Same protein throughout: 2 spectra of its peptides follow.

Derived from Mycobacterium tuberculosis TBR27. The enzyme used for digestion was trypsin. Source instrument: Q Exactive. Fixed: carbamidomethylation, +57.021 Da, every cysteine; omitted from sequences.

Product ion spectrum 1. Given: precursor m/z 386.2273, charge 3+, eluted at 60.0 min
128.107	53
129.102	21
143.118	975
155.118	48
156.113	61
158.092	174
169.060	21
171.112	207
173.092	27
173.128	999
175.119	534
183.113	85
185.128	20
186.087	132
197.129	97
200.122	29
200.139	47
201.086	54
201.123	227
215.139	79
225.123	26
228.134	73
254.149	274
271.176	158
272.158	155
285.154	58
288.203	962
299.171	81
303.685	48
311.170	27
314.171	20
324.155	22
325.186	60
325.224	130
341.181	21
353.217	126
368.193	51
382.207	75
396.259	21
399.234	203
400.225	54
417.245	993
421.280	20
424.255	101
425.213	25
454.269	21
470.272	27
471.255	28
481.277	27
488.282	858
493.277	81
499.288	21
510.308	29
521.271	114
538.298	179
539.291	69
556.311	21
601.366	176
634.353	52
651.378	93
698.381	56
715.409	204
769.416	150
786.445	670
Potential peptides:
#1 GLTVANLAELR, 0.99
Identified fragments: a2 (143.118), y1-NH3 (158.092), b2 (171.112), int. AE-CO (173.092), int. TV-CO (173.128), y1 (175.119), int. TV-H2O (183.113), int. LA (185.128), int. AN (186.087), int. LT-H2O (197.129), y3-H2O²⁺ (200.122), int. NL-CO (200.139), int. AE (201.086), int. TV (201.123), int. LT (215.139), int. NL (228.134), b3-H2O (254.149), y2-NH3 (271.176), b3 (272.158), int. VAN (285.154), y2 (288.203), int. ANL (299.171), int. LAE (314.171), b4-H2O (353.217), y3-H2O (399.234), y3 (417.245), b5-H2O (424.255), y4-H2O (470.272), y4-NH3 (471.255), y4 (488.282), b6-H2O (538.298), b6 (556.311), y5 (601.366), b7-H2O (651.378), y6-NH3 (698.381), y6 (715.409), y7-NH3 (769.416), y7 (786.445)

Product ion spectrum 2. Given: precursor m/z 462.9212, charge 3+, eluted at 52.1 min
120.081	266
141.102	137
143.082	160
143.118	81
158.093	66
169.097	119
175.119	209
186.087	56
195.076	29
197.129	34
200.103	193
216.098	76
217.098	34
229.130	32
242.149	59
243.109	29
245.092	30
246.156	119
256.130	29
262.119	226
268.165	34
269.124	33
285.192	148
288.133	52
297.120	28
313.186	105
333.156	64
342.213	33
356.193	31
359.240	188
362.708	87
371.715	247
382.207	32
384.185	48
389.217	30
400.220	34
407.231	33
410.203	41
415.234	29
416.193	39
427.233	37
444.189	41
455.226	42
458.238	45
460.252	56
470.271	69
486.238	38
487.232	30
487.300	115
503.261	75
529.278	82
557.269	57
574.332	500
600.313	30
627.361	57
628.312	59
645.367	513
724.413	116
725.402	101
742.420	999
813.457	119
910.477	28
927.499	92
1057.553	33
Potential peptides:
#1 AAGLFNAPASQLAR, 0.99
Identified fragments: immonium F (120.081), int. AP-CO (141.102), b2 (143.082), y1-NH3 (158.093), int. AP (169.097), y1 (175.119), int. NA (186.087), b3 (200.103), int. SQ (216.098), y2-NH3 (229.130), int. QL (242.149), y2 (246.156), int. PAS (256.130), int. FN (262.119), a4 (285.192), b4 (313.186), int. FNA (333.156), y3-NH3 (342.213), y3 (359.240), y7-H2O²⁺ (362.708), y7²⁺ (371.715), int. PASQ (384.185), int. AGLF (389.217), int. ASQL (400.220), y8²⁺ (407.231), b5 (460.252), y4-NH3 (470.271), y4 (487.300), y10-NH3²⁺ (529.278), b6-NH3 (557.269), y5 (574.332), y6-H2O (627.361), b7-NH3 (628.312), y6 (645.367), y7-H2O (724.413), y7 (742.420), y9-NH3 (910.477), y9 (927.499), y10-NH3 (1057.553)

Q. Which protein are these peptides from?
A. Large ribosomal subunit protein uL10 (rplJ, P9WHE7).

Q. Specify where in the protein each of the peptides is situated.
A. GLTVANLAELR (30-40), AAGLFNAPASQLAR (147-160).

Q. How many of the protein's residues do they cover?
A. 14% of the sequence (25 out of 178 residues).